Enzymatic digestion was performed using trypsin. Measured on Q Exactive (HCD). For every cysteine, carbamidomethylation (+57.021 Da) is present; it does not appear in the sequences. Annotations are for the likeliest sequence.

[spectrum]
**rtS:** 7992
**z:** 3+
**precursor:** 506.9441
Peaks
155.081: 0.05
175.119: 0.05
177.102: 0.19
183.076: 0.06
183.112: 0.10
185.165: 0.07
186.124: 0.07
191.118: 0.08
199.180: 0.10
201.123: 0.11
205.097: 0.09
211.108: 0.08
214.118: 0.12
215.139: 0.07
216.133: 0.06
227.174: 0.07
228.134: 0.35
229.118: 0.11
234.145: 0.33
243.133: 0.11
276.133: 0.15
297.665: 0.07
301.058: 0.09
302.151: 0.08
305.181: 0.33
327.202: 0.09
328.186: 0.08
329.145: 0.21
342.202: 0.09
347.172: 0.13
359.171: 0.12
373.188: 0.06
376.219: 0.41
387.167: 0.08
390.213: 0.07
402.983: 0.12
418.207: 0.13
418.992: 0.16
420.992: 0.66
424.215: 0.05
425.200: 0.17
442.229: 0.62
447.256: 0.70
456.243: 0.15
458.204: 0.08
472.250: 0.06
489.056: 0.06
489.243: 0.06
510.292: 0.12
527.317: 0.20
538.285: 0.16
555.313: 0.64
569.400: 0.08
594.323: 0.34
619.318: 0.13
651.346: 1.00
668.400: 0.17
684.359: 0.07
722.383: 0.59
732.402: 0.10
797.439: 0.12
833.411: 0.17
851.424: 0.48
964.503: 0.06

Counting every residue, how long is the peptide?
15 residues long.

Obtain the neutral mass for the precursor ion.
Evaluating 3 × (m/z − 1.00728) gives 1517.810 Da.

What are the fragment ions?
- 234.15: y2 +SK
- 305.18: y3 +A
- 376.22: y4 +A
- 447.26: y5 +A
- 594.32: y6 +F
- 297.67: y6++
- 651.35: y7 +G
- 722.38: y8 +A
- 851.42: y9 +E
- 964.50: y10 +I
- 228.13: b2 +LN
- 327.20: b3 +V
- 442.23: b4 +D
- 555.31: b5 +I
- 668.40: b6 +I
- 797.44: b7 +E
- 216.13: y2-H2O
- 833.41: y9-H2O
- 211.11: b2-NH3
- 424.22: b4-H2O
- 425.20: b4-NH3
- 538.29: b5-NH3
- 527.32: a5
- 177.10: int GF-CO
- 186.12: int NV-CO
- 199.18: int II-CO
- 201.12: int DI-CO
- 205.10: int GF
- 214.12: int NV
- 215.14: int IE-CO
- 227.17: int II
- 229.12: int DI
- 243.13: int IE
- 276.13: int AGF
- 328.19: int VDI
- 329.15: int NVD
- 342.20: int DII
- 347.17: int AGFA

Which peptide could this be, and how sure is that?
LNVDIIEAGFAAASK
Match confidence: very strong, 99%

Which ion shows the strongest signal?
The ion at m/z 651.346 is y7, corresponding to the last 7 residues (GFAAASK), charge 1+.

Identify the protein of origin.
2-isopropylmalate synthase (leuA, O67862), residues 38 to 52.